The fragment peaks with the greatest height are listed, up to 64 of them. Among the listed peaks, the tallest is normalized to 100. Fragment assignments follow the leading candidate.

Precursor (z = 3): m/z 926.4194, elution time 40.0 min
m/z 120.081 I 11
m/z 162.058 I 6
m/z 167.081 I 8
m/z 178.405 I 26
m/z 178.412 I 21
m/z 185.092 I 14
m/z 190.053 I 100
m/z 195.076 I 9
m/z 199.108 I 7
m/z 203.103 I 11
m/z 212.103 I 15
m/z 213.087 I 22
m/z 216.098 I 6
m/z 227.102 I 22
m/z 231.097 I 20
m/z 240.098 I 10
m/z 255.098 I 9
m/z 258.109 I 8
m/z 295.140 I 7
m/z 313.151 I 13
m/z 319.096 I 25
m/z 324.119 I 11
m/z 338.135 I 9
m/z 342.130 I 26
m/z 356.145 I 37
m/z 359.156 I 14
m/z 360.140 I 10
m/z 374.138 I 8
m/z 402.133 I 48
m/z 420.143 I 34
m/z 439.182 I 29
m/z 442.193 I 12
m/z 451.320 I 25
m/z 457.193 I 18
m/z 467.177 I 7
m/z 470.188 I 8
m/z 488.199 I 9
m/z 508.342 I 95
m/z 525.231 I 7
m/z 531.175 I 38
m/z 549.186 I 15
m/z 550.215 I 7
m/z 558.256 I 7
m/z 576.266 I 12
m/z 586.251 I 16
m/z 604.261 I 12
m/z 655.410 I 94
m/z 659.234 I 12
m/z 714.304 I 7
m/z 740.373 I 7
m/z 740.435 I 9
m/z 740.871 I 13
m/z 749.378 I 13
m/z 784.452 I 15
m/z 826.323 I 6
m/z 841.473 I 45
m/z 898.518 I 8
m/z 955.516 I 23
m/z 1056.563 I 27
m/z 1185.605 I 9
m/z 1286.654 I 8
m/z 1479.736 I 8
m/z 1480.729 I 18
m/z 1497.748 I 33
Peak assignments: y1 +K(+304.21) = 451.320 | y2 +G = 508.342 | y3 +F = 655.410 | y4 +E = 784.452 | y5 +G = 841.473 | y6 +N = 955.516 | y7 +T = 1056.563 | y8 +E = 1185.605 | y9 +T = 1286.654 | y11 +PN = 1497.748 | y11^2 = 749.378 | b1 +(+42.01)-M(+15.99) = 190.053 | b2 +E = 319.096 | b3 +T = 420.143 | b4 +E = 549.186 | y11-H2O = 1479.736 | y11-NH3 = 1480.729 | y11-H2O^2 = 740.373 | y11-NH3^2 = 740.871 | b2-CH4SO = 255.098 | b3-CH4SO = 356.145 | b3-H2O = 402.133 | b4-H2O = 531.175 | b5-H2O = 659.234 | a1 = 162.058 | internal PE-CO = 199.108 | internal ET-CO = 203.103 | internal PN = 212.103 | internal ET-H2O = 213.087 | internal NT = 216.098 | internal PE = 227.102 | internal ET = 231.097 | internal EQ-H2O = 240.098 | internal EQ = 258.109 | internal PNT-H2O = 295.140 | internal PNT = 313.151 | internal ETE-H2O = 342.130 | internal TEQ = 359.156 | internal ETE = 360.140 | internal PNTE = 442.193 | internal PEET = 457.193 | internal ETEQ = 488.199 | internal PEETF = 604.261 | Imm-F = 120.081
Peptide call: (+42.01)-M(+15.99)ETEQPEETFPNTETNGEFGK(+304.21) [0.99]
Mods: acetylation on the N-terminus, oxidation on M1 and a TMTpro tag on K21; Matched intensity: 81%; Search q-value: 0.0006; Protein match: Heterogeneous nuclear ribonucleoprotein K (HNRNPK, P61978); Taxon: Homo sapiens; Neutral mass: 2776.236 Da

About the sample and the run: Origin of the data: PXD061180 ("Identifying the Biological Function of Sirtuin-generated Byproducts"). This sample is of Homo sapiens origin. Sample details: strain: HCT116; material: cell lysate; extract: soluble fraction after 48-58 °C heat gradient; multiplexed treatments: water control, O-acetyl-ADP-ribose, ADP-ribose, nicotinamide, NAD, AMP (1 mM each). The proteins underwent trypsin digestion. Precursors were fragmented using HCD; instrument: Orbitrap Fusion Lumos.